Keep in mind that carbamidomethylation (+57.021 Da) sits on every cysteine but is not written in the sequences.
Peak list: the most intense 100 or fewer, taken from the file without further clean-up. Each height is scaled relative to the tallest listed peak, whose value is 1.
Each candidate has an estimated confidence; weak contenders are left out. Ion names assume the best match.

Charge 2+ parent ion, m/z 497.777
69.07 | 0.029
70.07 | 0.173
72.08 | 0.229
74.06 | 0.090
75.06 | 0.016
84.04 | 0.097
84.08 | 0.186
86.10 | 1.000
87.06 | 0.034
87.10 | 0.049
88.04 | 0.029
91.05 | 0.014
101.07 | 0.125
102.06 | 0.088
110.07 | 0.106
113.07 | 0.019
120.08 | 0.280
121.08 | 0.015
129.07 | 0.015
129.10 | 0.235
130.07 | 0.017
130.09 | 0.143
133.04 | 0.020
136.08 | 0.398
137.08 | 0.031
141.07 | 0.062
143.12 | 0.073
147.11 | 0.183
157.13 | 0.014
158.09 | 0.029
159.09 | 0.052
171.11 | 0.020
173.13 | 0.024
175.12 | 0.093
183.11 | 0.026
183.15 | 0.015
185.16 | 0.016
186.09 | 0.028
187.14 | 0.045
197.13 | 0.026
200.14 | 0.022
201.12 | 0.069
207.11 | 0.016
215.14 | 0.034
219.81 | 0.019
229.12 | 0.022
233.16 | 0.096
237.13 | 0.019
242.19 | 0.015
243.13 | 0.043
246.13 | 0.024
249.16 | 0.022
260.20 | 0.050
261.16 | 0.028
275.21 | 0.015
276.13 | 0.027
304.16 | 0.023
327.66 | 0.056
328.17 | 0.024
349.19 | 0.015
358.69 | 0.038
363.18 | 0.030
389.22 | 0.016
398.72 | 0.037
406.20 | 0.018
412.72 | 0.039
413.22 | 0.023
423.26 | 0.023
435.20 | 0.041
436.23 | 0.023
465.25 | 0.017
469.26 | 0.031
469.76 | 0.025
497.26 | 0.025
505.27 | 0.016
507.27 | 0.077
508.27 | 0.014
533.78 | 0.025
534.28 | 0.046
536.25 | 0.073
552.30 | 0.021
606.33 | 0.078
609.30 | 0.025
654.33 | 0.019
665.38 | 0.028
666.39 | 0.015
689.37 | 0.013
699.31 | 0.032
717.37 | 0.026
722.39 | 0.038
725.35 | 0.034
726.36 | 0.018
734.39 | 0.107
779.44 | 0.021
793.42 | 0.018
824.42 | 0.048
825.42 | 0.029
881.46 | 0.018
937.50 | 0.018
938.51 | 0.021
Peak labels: 175.12 is y1 +R | 436.23 is y3 +FN | 507.27 is y4 +A | 606.33 is y5 +V | 734.39 is y6 +Q | 881.46 is y7 +F | 261.16 is b2 +LF | 389.22 is b3 +Q | 158.09 is y1-NH3 | 717.37 is y6-NH3 | 233.16 is a2 | 72.08 is Imm-V | 84.04 is Imm-Q-NH3 | 86.10 is Imm-L/I | 87.06 is Imm-N | 101.07 is Imm-Q | 120.08 is Imm-F | 87.10 is Imm-L/I 13C | 121.08 is Imm-F 13C | 508.27 is y4 13C
Sequence: LFQVAFNR
Conf.: 85%
Modifications: none
Chemical formula: C47H71N13O11
Calculated mass: 993.5396 Da
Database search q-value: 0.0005
Source protein: Cytoplasmic dynein 1 heavy chain 1 (DYNC1H1, Q14204)
Protein positions: 3863-3870
Order taken from the database: F6-N7

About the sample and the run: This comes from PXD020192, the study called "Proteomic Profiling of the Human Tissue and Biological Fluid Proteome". The sample derives from Homo sapiens. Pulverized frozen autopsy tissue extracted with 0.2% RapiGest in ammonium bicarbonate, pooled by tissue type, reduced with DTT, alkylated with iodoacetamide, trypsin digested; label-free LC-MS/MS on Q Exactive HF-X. Sample conditions: material: frontal cortex; clinical group: normal. Digestion: trypsin. These are HCD spectra.